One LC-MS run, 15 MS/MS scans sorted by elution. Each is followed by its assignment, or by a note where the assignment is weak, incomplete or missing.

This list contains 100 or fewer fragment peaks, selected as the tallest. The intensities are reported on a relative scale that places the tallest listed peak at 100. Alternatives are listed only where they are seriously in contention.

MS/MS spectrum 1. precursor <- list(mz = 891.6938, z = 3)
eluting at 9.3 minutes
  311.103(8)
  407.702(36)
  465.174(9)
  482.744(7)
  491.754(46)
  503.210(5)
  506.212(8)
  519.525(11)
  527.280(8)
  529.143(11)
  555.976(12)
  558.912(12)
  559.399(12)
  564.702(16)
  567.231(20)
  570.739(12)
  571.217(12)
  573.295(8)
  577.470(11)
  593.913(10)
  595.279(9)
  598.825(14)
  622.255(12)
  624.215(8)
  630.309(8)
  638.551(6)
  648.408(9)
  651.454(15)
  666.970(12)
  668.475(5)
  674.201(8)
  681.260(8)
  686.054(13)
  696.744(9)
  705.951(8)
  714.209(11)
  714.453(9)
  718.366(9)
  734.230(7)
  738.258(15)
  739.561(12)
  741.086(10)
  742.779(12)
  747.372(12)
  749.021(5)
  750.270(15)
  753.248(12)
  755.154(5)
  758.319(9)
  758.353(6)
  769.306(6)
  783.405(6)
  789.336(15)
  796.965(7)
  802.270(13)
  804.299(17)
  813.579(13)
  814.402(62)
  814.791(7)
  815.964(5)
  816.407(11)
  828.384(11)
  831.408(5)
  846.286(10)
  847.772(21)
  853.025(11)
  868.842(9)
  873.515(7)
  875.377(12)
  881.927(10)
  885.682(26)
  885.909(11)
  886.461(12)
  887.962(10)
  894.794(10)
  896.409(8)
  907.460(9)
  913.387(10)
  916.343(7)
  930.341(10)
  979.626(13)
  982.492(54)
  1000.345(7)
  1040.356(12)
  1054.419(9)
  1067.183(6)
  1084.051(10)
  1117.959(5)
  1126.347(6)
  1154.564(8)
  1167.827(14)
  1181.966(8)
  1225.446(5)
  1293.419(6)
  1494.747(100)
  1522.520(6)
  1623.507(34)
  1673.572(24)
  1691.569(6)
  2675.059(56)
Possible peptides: {"MYQGAGGDM(diox)GGAM(ox)DDDAPAPSGGSGAGPK": 0.20, "M(ox)YQGAGGDM(diox)GGAMDDDAPAPSGGSGAGPK": 0.10, "M(ox)YQGAGGDMGGAM(diox)DDDAPAPSGGSGAGPK": 0.10}
Same sequence; the site is what is uncertain.
Identified fragments (best match):
m/z 814.402: y(10)
m/z 982.492: y(12)
m/z 491.754: y(12)^2
m/z 407.702: y(10)^2
m/z 885.682: precursor-H2O^3
m/z 1673.572: b(17)-H2O
m/z 1040.356: b(11)-NH3
m/z 573.295: y(7)
m/z 527.280: y(13)^2
m/z 630.309: y(8)
m/z 482.744: y(12)-H2O^2
m/z 1000.345: b(10)
m/z 1691.569: b(17)

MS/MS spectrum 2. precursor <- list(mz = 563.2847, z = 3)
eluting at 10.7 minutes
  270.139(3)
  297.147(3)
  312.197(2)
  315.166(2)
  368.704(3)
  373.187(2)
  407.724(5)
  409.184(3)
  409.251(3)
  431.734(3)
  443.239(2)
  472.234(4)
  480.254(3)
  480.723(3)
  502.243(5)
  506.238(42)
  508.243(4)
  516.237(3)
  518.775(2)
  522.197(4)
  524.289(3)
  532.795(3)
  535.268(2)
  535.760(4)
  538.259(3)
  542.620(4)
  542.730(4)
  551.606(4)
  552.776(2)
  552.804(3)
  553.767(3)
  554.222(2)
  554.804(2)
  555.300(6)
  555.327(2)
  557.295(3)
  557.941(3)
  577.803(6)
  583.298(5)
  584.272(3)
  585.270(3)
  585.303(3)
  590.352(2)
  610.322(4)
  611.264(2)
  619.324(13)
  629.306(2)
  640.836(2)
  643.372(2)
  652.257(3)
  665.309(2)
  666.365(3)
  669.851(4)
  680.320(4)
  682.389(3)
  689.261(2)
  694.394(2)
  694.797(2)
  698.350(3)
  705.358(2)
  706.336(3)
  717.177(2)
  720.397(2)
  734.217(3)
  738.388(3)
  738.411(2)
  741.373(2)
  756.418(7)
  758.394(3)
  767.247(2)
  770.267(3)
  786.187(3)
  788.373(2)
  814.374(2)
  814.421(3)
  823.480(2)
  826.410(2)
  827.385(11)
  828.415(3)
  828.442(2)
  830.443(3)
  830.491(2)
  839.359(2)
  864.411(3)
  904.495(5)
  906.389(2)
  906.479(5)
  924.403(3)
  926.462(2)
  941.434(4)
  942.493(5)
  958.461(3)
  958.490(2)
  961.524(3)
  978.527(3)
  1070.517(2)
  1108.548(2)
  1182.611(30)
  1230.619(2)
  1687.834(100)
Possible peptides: {"SERPDLENKIPSM(ox)R": 0.98}
Bond coverage: 8 of 13; Peptide ends: one end was not made by the enzyme
Identified fragments:
m/z 506.238: y(4)
m/z 1182.611: b(10)
m/z 619.324: y(5)
m/z 827.385: b(7)
m/z 583.298: b(10)-NH3^2
m/z 941.434: b(8)
m/z 409.184: y(3)
m/z 698.350: b(6)
m/z 924.403: b(8)-NH3
m/z 585.270: b(5)
m/z 535.268: b(9)^2
m/z 373.187: b(3)
m/z 555.327: y(5)-CH4SO

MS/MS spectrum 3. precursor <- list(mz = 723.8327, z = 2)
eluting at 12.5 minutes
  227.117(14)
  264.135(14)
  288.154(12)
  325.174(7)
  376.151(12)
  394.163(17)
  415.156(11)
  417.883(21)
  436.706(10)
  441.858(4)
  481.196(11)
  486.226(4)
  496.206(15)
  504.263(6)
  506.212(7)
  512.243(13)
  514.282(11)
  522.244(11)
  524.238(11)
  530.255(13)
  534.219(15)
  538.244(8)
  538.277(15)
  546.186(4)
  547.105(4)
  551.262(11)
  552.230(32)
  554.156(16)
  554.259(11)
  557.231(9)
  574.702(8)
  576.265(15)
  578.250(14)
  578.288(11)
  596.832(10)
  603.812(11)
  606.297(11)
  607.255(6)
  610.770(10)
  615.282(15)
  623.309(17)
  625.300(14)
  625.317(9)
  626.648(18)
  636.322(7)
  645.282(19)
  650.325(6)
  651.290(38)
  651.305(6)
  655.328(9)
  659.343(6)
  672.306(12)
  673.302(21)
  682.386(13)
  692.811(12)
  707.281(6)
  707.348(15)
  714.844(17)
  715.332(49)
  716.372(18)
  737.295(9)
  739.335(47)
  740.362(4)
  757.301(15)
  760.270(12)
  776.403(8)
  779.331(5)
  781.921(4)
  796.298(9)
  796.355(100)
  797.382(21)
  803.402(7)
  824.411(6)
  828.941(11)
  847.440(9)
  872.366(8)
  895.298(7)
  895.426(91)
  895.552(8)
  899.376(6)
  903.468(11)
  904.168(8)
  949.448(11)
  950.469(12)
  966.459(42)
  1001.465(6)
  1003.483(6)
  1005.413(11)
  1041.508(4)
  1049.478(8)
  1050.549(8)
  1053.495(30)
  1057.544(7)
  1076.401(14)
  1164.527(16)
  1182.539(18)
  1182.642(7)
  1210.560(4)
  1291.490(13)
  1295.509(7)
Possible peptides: unidentified

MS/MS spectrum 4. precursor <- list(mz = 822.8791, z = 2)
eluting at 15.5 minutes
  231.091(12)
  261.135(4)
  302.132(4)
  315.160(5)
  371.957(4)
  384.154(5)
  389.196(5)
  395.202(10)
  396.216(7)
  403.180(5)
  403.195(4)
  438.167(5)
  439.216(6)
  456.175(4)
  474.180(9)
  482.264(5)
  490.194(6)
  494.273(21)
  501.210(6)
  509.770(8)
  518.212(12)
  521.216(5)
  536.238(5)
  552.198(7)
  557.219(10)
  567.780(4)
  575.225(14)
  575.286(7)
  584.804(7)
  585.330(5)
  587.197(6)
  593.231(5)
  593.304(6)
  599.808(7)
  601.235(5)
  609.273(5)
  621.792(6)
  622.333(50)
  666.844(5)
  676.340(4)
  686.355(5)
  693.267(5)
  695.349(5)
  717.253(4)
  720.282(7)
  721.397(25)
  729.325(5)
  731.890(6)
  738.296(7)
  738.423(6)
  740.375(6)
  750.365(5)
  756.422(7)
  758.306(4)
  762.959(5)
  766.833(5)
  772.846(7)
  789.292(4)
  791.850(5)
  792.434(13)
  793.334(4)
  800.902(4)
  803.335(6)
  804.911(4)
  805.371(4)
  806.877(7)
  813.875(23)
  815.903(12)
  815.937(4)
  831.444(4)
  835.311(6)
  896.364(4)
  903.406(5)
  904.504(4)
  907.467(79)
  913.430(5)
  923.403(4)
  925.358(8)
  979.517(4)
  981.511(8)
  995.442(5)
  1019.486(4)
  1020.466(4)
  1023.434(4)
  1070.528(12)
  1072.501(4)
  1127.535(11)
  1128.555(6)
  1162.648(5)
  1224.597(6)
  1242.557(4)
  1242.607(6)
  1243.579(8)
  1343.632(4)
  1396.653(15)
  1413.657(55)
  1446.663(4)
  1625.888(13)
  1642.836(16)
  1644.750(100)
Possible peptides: {"TEATDGYN(deam)AVQVGYR": 0.99}
Bond coverage: 10 of 14
Identified fragments:
m/z 1644.750: precursor
m/z 907.467: y(8)
m/z 622.333: y(5)
m/z 721.397: y(6)
m/z 813.875: precursor-H2O^2
m/z 494.273: y(4)
m/z 1396.653: y(13)-H2O
m/z 575.225: b(6)
m/z 792.434: y(7)
m/z 518.212: b(5)
m/z 1070.528: y(9)
m/z 1127.535: y(10)
m/z 557.219: b(6)-H2O
m/z 395.202: y(3)
m/z 720.282: b(7)-H2O
m/z 738.296: b(7)
m/z 621.792: y(11)^2
m/z 835.311: b(8)-H2O
m/z 403.180: b(4)
m/z 1343.632: y(12)
m/z 302.132: b(3)
m/z 1023.434: b(10)
m/z 1242.557: y(11)

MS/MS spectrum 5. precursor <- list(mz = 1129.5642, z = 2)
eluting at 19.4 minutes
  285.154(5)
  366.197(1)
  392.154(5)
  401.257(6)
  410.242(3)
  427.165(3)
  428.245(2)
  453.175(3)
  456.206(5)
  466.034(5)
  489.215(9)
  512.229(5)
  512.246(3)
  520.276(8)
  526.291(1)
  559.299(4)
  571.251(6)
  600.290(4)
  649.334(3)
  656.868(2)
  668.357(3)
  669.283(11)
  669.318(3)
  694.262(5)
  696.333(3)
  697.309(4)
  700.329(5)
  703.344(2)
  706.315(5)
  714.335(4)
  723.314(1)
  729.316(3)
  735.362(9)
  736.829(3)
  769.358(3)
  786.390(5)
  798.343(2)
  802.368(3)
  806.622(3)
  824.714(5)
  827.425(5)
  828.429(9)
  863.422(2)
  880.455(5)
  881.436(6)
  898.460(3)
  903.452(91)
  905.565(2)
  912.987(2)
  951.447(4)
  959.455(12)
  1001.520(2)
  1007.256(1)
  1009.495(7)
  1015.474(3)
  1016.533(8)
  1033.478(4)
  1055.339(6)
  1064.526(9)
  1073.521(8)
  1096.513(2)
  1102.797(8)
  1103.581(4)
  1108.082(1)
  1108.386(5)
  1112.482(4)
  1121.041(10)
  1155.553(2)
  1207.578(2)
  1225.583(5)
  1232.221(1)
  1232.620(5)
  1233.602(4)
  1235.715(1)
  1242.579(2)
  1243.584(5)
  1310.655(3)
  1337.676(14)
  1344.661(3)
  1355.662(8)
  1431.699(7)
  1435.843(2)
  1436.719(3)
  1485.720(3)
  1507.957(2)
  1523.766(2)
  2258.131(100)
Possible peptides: {"IQVSN(deam)GNLAQESLPASQQTGSK": 0.90}
Bond coverage: 12 of 21
Identified fragments:
m/z 2258.131: precursor
m/z 903.452: y(9)
m/z 1337.676: b(13)-H2O
m/z 959.455: y(19)^2
m/z 1121.041: precursor-NH3^2
m/z 735.362: y(7)
m/z 1064.526: y(21)-NH3^2
m/z 1355.662: b(13)
m/z 1016.533: y(10)
m/z 520.276: y(5)
m/z 1431.699: y(14)
m/z 1009.495: b(10)-NH3
m/z 881.436: b(9)-NH3
m/z 1225.583: b(12)-NH3
m/z 285.154: int(GNL)
m/z 880.455: b(9)-H2O
m/z 1232.620: y(12)
m/z 827.425: b(8)
m/z 697.309: b(7)-NH3
m/z 600.290: b(6)
m/z 714.335: b(7)
m/z 1103.581: y(11)
m/z 696.333: b(7)-H2O
m/z 410.242: b(4)-H2O
m/z 898.460: b(9)
m/z 512.246: int(PASQQ)
m/z 1155.553: b(11)
m/z 1242.579: b(12)
m/z 428.245: b(4)
m/z 1523.766: b(15)

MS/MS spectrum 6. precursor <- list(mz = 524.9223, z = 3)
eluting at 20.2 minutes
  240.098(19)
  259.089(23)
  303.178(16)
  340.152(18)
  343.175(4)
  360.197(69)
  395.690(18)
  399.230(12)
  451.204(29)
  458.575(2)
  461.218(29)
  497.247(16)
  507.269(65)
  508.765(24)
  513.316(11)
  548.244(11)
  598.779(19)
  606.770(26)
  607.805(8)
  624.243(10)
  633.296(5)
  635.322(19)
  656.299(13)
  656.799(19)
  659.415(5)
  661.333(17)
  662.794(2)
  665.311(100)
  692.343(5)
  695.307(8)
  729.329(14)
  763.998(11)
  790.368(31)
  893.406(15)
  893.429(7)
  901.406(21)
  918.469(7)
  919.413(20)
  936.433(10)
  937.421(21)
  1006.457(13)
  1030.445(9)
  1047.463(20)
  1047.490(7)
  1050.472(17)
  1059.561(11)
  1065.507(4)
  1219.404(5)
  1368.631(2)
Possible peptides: {"Q(deam)LDAHLEEQFGAGR picked at isotope +1": 0.80, "QLDAHLEEQFGAGR picked at isotope +2": 0.05}
Either deamidation, or the instrument picked a heavier isotope.
Identified fragments (best match):
m/z 665.311: y(12)^2
m/z 360.197: y(4)
m/z 507.269: y(5)
m/z 790.368: b(7)-H2O
m/z 606.770: b(10)^2
m/z 259.089: int(EE)
m/z 937.421: b(8)
m/z 919.413: b(8)-H2O
m/z 1047.463: b(9)-H2O
m/z 635.322: y(6)
m/z 656.799: y(12)-NH3^2
m/z 340.152: b(3)-H2O
m/z 395.690: b(7)-H2O^2
m/z 661.333: b(6)-H2O
m/z 303.178: y(3)
m/z 893.406: y(8)
m/z 656.299: y(12)-H2O^2
m/z 548.244: b(5)-H2O
m/z 607.805: y(11)^2
m/z 343.175: y(4)-NH3

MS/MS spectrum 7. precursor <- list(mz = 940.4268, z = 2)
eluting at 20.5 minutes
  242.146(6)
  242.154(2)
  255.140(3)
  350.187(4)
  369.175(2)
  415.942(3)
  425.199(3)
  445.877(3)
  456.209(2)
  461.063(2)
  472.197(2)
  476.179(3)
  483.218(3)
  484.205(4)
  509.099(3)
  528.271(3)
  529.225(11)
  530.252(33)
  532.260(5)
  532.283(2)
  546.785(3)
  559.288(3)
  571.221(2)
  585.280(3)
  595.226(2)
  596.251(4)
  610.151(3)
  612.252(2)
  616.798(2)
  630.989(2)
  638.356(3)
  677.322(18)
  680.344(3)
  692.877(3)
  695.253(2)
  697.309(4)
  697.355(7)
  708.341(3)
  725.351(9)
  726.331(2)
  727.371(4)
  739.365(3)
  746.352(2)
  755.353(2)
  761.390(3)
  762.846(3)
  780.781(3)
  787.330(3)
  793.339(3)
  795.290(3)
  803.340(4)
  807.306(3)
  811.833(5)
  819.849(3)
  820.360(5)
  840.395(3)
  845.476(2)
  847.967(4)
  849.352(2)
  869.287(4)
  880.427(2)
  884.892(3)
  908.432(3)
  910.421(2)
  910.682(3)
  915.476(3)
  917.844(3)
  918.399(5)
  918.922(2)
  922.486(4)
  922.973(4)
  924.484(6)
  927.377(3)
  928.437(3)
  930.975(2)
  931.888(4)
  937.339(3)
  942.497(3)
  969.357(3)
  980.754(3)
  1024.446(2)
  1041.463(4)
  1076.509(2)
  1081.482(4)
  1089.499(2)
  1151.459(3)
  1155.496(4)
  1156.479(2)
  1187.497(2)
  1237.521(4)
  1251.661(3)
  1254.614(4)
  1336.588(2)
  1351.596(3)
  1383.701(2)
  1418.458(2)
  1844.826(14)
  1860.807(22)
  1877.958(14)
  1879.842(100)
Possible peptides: {"IQDN(deam)GPVNNYSFPEER": 0.70}
Identified fragments:
m/z 1879.842: precursor
m/z 530.252: y(4)
m/z 677.322: y(5)
m/z 529.225: b(5)
m/z 725.351: b(7)
m/z 242.146: b(2)
m/z 1237.521: y(10)-NH3
m/z 931.888: precursor-NH3^2
m/z 1155.496: y(9)
m/z 1041.463: y(8)
m/z 819.849: y(14)^2
m/z 1351.596: y(11)
m/z 472.197: b(4)
m/z 1024.446: y(8)-NH3
m/z 746.352: y(6)-H2O

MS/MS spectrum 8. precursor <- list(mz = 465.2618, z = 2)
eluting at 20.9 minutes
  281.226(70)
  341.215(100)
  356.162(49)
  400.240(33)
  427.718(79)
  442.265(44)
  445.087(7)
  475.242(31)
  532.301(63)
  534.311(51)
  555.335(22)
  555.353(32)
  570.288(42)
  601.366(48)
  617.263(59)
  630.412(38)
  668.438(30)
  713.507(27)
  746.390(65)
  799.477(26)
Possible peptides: {"EMLITPPK picked at isotope +1": 0.99}
Bond coverage: 5 of 7
Identified fragments:
m/z 341.215: y(3)
m/z 356.162: b(3)-H2O
m/z 442.265: y(4)
m/z 570.288: b(5)-H2O
m/z 400.240: y(7)^2
m/z 555.353: y(5)
m/z 668.438: y(6)
m/z 799.477: y(7)

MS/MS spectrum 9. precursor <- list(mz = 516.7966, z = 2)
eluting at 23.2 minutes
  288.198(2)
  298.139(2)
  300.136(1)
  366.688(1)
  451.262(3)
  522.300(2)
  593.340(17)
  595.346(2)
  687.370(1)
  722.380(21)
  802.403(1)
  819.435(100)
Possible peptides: {"VLPEAAYLR picked at isotope +1": 0.99}
Bond coverage: 6 of 8
Identified fragments:
m/z 819.435: y(7)
m/z 722.380: y(6)
m/z 593.340: y(5)
m/z 451.262: y(3)
m/z 298.139: int(PEA)
m/z 288.198: y(2)
m/z 522.300: y(4)
m/z 802.403: y(7)-NH3

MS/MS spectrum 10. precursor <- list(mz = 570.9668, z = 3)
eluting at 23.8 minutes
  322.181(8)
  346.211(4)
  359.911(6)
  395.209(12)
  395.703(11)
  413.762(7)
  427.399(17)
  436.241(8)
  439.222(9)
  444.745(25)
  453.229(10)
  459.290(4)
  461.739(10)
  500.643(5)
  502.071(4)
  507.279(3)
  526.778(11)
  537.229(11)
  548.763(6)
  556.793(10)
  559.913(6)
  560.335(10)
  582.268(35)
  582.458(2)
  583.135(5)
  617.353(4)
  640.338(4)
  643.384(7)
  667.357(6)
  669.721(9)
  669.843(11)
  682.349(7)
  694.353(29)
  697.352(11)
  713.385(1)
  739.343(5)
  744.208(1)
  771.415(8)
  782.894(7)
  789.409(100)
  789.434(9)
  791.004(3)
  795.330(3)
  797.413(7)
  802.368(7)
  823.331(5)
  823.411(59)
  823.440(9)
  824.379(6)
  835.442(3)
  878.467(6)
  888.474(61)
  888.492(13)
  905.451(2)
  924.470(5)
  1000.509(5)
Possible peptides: {"AHLMEIQVN(deam)GGTIAQK": 0.98}
Bond coverage: 10 of 15
Identified fragments:
m/z 789.409: y(8)
m/z 888.474: y(9)
m/z 823.411: b(7)
m/z 582.268: b(5)
m/z 444.745: y(9)^2
m/z 395.209: y(8)^2
m/z 453.229: b(4)
m/z 461.739: b(8)^2
m/z 560.335: y(5)
m/z 556.793: y(11)-NH3^2
m/z 322.181: b(3)
m/z 782.894: b(15)^2
m/z 459.290: y(4)
m/z 346.211: y(3)
m/z 617.353: y(6)
m/z 905.451: b(8)-NH3

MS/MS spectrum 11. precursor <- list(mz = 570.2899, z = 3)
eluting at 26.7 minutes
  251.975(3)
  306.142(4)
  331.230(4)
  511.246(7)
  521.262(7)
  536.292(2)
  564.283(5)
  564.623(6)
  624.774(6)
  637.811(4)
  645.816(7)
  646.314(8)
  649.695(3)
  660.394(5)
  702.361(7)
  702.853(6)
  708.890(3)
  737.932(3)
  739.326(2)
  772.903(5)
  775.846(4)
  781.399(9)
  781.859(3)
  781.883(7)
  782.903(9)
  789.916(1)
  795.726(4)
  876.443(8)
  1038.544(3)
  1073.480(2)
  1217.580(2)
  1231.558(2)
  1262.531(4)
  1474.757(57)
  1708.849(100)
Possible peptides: {"FSALN(deam)HTNYSELALK": 0.90}
Bond coverage: 8 of 14
Identified fragments:
m/z 1708.849: precursor
m/z 1474.757: y(13)
m/z 781.399: y(14)^2
m/z 646.314: y(11)^2 isotope
m/z 521.262: y(14)^3
m/z 645.816: y(11)^2
m/z 702.361: y(12)^2
m/z 781.883: b(14)^2
m/z 564.623: precursor-NH3^3
m/z 624.774: b(11)-NH3^2
m/z 564.283: precursor-H2O^3
m/z 660.394: y(6)
m/z 331.230: y(3)
m/z 306.142: b(3)
m/z 1038.544: y(9)

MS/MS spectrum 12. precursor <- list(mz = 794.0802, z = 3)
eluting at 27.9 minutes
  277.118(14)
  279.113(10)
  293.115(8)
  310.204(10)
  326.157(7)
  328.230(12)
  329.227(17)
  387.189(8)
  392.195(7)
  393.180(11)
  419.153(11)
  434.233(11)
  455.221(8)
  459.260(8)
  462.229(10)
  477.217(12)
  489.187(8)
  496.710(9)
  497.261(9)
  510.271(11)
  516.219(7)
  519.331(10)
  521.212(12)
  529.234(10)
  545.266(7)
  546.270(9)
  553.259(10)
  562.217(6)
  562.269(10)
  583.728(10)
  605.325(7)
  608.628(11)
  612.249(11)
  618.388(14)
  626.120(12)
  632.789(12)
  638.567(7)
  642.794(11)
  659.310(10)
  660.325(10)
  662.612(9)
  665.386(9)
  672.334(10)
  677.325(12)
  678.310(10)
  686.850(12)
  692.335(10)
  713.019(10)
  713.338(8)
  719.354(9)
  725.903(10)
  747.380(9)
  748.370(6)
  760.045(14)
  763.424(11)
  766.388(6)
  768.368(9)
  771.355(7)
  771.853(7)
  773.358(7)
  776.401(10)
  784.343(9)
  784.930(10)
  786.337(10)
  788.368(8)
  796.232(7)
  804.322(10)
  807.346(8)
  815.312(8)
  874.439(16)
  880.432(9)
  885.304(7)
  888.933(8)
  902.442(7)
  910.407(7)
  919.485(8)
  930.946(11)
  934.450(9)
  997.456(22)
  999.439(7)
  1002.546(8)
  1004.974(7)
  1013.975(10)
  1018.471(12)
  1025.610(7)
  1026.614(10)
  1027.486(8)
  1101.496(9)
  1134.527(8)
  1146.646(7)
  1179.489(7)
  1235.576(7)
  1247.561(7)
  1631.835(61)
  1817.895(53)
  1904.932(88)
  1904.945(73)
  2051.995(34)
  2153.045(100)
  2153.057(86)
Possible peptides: {"LITFSADPEMQKVEGDTLKEK picked at isotope +1": 0.60}
Identified fragments:
m/z 2153.045: y(19)
m/z 1904.932: y(17)
m/z 1631.835: y(14)
m/z 1817.895: y(16)
m/z 2051.995: y(18)
m/z 618.388: y(5)
m/z 672.334: b(12)-H2O^2
m/z 387.189: int(GDTL)
m/z 919.485: y(8)
m/z 902.442: y(8)-NH3
m/z 1146.646: y(10)

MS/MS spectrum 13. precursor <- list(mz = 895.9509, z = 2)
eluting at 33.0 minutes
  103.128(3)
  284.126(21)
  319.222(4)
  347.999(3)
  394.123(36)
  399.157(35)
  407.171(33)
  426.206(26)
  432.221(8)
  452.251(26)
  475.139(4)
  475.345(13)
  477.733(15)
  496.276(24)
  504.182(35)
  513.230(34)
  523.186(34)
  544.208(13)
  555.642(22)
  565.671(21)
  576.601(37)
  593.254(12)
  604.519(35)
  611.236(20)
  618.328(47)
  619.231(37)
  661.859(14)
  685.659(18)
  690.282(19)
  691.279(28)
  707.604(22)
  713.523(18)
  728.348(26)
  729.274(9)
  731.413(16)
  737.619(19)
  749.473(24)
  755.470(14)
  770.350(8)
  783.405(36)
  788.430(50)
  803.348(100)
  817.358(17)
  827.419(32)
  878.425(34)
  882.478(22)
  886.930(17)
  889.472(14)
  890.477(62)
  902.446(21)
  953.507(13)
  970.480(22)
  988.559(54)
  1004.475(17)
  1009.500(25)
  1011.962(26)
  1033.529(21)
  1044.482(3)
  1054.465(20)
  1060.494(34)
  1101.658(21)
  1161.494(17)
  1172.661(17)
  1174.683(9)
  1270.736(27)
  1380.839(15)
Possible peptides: {"AGYDDPAIVTGLGTIN(deam)GR": 0.50}
Identified fragments:
m/z 803.348: b(8)
m/z 988.559: y(10)
m/z 788.430: y(8)
m/z 618.328: y(6)
m/z 619.231: b(6)
m/z 394.123: int(YDD)
m/z 504.182: b(5)-H2O
m/z 1060.494: b(11)
m/z 284.126: int(DPA)
m/z 690.282: b(7)
m/z 886.930: precursor-H2O^2
m/z 1172.661: y(12)
m/z 731.413: y(7)
m/z 889.472: y(9)

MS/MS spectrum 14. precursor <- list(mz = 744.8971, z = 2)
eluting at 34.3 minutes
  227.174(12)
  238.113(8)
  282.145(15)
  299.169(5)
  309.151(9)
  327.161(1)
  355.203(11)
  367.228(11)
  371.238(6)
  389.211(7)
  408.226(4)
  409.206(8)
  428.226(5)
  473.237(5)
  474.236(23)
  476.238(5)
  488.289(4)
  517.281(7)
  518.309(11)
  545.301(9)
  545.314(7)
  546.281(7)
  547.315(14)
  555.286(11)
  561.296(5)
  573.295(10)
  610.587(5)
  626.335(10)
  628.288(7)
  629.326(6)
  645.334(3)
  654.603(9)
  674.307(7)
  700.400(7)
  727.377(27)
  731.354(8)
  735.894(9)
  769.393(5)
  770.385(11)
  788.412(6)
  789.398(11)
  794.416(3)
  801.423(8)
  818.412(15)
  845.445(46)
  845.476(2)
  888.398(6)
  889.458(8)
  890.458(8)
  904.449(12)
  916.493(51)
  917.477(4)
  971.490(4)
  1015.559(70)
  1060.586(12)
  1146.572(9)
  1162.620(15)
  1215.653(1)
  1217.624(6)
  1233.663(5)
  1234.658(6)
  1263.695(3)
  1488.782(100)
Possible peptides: {"GPTAFVATPEFVPR": 0.75}
Identified fragments:
m/z 1488.782: precursor
m/z 1015.559: y(9)
m/z 916.493: y(8)
m/z 845.445: y(7)
m/z 727.377: b(8)-H2O
m/z 474.236: b(5)
m/z 1162.620: y(10)
m/z 555.286: b(6)-H2O
m/z 518.309: y(4)
m/z 626.335: b(7)-H2O
m/z 573.295: b(6)
m/z 735.894: precursor-H2O^2
m/z 309.151: b(4)-H2O
m/z 1217.624: b(12)
m/z 371.238: y(3)
m/z 1234.658: y(11) isotope
m/z 473.237: int(PEFV)
m/z 299.169: a(4)
m/z 1233.663: y(11)
m/z 971.490: b(10)
m/z 1215.653: y(11)-H2O
m/z 327.161: b(4)

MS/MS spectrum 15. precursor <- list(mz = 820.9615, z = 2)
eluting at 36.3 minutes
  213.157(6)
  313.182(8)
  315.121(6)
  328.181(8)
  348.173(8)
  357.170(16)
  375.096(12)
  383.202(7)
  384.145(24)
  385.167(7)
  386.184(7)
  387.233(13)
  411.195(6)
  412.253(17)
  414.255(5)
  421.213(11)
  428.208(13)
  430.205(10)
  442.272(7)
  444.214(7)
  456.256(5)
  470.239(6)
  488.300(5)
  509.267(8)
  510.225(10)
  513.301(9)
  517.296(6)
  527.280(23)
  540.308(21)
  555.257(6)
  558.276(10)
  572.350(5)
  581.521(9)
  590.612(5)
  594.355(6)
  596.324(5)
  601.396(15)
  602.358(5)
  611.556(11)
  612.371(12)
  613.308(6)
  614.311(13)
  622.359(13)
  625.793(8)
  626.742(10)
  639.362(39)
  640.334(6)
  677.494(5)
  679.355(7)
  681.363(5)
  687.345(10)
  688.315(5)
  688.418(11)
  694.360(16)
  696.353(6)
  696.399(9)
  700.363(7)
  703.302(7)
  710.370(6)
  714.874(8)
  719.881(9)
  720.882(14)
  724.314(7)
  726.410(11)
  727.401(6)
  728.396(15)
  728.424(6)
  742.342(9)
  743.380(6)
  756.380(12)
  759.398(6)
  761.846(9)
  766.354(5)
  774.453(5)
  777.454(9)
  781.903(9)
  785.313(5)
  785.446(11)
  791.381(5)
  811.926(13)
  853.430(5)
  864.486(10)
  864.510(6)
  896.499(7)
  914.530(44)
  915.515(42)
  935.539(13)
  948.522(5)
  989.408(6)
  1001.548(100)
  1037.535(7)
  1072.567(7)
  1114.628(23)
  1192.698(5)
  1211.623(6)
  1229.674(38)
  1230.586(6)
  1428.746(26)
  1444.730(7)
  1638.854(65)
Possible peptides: {"VIAQDLSPESLLVEK": 0.75}
Identified fragments:
m/z 1001.548: y(9)
m/z 914.530: y(8)
m/z 1229.674: y(11)
m/z 1428.746: y(13)
m/z 527.280: b(5)
m/z 1114.628: y(10)
m/z 412.253: b(4)
m/z 601.396: y(5)
m/z 428.208: int(IAQD)
m/z 622.359: b(6)-H2O
m/z 688.418: y(6)
m/z 509.267: b(5)-H2O
m/z 714.874: y(13)^2
m/z 679.355: y(12)^2
m/z 896.499: y(8)-H2O
m/z 727.401: b(7)
m/z 213.157: b(2)
m/z 710.370: b(7)-NH3
m/z 1211.623: y(11)-H2O
m/z 488.300: y(4)

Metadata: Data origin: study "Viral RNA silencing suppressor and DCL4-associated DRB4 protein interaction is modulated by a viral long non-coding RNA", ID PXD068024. Organism: Nicotiana benthamiana. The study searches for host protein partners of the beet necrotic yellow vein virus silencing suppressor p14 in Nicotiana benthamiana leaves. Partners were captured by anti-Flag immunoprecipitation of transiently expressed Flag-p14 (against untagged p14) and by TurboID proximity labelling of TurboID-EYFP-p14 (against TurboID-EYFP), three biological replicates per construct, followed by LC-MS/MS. Sample details: material: leaf; treatment: TurboID-EYFP-p14 (bait); extract: streptavidin enrichment of biotinylated proteins; dose: 200 µM biotin; time: 40 h post-infiltration plus 6 h biotin; method: timsTOF Pro 2, DDA. Proteins were cut into peptides with trypsin.